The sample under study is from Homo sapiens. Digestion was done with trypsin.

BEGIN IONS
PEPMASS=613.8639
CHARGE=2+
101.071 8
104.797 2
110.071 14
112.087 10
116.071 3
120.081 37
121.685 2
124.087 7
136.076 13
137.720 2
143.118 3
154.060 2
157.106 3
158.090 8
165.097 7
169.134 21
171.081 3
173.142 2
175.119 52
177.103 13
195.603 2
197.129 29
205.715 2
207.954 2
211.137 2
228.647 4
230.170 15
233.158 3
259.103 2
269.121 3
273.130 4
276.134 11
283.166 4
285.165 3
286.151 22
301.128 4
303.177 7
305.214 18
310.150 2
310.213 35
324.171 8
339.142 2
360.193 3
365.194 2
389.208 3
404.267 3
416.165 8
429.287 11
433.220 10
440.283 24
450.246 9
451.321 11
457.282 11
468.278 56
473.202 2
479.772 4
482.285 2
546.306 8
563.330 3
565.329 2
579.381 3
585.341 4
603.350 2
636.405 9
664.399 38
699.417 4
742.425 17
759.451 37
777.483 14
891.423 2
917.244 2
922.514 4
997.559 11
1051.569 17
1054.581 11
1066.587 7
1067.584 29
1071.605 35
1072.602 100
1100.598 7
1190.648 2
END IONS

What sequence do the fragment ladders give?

Neutral precursor mass: 1225.713 Da, from m/z 613.8639 at charge 2+.

y ladder (C-terminus first), start = water + proton (19.018):
y1 175.119: +156.101 = R
y2 303.177: +128.058 = Q
y3 450.246: +147.069 = F
y4 563.330: +113.084 = L/I
y6 759.451: +196.121 = perhaps P + V (order unknown)
The last y ion falls 467.27 short of MH+, which corresponds to Y with the terminal +304.21

b-ion ladder, read starting at the N-terminus, from a single proton (1.007):
b1 468.278: +467.271 = Y with the terminal +304.21
b2 565.329: +97.051 = P
b3 664.399: +99.070 = V
b4 777.483: +113.084 = L/I
From the last b ion up to MH+ less water: 431.23 = a gap, left open

Match: (tmtpro)-YPVLFQR, calculated mass 1225.714 Da. The masses do not tell L from I, so that choice is not read from the ladders.

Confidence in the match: 0.99
Fragment ions:
175.12	y1
303.18	y2
450.25	y3
563.33	y4
759.45	y6
468.28	b1
565.33	b2
664.40	b3
777.48	b4
285.17	y2-H2O
286.15	y2-NH3
433.22	y3-NH3
546.31	y4-NH3
742.43	y6-NH3
440.28	a1
636.41	a3
310.21	int PVL
457.28	int PVLF
585.34	int PVLFQ
101.07	Q immonium
112.09	R-NH3 immonium
120.08	F immonium
136.08	Y immonium
305.21	intact tag